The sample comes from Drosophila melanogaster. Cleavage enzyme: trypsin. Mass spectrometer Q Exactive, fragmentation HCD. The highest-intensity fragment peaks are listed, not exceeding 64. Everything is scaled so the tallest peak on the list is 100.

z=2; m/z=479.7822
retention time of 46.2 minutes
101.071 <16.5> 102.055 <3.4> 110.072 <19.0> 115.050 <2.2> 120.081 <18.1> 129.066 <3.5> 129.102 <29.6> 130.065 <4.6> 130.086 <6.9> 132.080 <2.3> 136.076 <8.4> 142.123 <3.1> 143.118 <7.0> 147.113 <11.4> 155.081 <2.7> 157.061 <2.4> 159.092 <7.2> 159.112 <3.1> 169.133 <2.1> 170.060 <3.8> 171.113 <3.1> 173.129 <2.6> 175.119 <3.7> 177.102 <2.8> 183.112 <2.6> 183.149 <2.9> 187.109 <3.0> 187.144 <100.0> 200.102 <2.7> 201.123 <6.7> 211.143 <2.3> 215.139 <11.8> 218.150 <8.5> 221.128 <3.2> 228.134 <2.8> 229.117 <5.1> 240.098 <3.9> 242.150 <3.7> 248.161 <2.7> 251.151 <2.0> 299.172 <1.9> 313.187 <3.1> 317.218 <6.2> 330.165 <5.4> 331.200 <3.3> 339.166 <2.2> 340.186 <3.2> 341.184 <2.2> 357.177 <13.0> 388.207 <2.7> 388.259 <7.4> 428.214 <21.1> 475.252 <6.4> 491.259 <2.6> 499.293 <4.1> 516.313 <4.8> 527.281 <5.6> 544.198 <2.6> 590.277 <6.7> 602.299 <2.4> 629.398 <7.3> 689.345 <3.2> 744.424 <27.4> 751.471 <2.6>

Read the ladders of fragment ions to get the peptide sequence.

Precursor m/z 479.7822, charge 2+, neutral mass 957.550 Da.

y-ion series, C-terminus onward, starting at 19.018 (water plus a proton):
y1 147.113: +128.095 = K
y2 218.150: +71.037 = A
y3 317.218: +99.068 = V
y4 388.259: +71.041 = A
y5 516.313: +128.054 = Q
y6 629.398: +113.085 = L/I
y7 744.424: +115.026 = D
Gap from the last y ion to MH+: 214.13 = a gap that may be L/I + T (this step gives no order)

The b ladder begins at 1.007 (a proton) and is read from the N-terminus:
b2 215.139: +214.132 = a gap that may be L/I + T (this step gives no order)
b3 330.165: +115.026 = D

Together the steps give {214.132}DLQAVAK, with each open stretch written as its mass. L stands for leucine or isoleucine, which have the same mass.

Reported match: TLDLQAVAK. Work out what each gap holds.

- TL: calculated 214.132, observed 214.132
Peptide mass: 957.549 Da (calculated).

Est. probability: 99%
Identified fragments:
m/z 101.07: immonium Q
m/z 129.10: y1-H2O
m/z 130.09: y1-NH3
m/z 143.12: internal-AV-CO
m/z 147.11: y1
m/z 171.11: internal-AV
m/z 187.14: a2
m/z 200.10: internal-QA
m/z 201.12: y2-NH3
m/z 215.14: b2
m/z 218.15: y2
m/z 229.12: internal-LD
m/z 242.15: internal-LQ
m/z 299.17: internal-QAV
m/z 313.19: internal-LQA
m/z 317.22: y3
m/z 330.17: b3
m/z 357.18: internal-DLQ
m/z 388.26: y4
m/z 428.21: internal-DLQA
m/z 516.31: y5
m/z 629.40: y6
m/z 744.42: y7